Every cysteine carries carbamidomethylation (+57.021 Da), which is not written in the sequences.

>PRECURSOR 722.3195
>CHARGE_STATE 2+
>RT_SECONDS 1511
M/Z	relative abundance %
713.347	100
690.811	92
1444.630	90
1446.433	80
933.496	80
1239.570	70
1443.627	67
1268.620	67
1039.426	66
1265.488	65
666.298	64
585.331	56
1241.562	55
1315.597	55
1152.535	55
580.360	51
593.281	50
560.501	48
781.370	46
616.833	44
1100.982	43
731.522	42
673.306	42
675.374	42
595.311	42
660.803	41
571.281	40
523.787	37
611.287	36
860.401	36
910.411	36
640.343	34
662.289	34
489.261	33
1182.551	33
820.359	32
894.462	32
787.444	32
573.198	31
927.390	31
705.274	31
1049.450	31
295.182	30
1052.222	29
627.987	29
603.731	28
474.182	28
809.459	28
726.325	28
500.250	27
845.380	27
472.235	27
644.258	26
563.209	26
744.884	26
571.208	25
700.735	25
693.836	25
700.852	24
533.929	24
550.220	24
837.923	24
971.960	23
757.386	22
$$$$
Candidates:
- GM[+15.9949]SLEEYEQWR: 90%
Elemental formula: C62H90N16O22S
Theoretical neutral mass: 1442.6136 Da
Precursor mass error: +7.5 ppm
Matched intensity: 17%
Measured neutral mass: 1442.624 Da
Order not fixed by the main ion series: G1-M2, L4-E5, Y7-E8, Q9-R11
Fragment annotation:
y3	489.261
y5	781.370
y6	910.411
y8	1152.535
y9	1239.570
y3-NH3	472.235
y9-H2O++	611.287
p	1443.627
p iso1	1444.630

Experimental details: Sample source (organism): Phytophthora nicotianae. Conditions of this sample: material: zoospore flagella membrane fraction; time: zoospore stage; medium: V8 liquid medium, then 2% water agar for 7 days, zoospores released in water; extract: membrane-enriched (Mem-PER), SDS-PAGE gel band in-gel tryptic digest. The peptides result from digestion with trypsin. Tandem mass spectra were obtained on timsTOF Pro.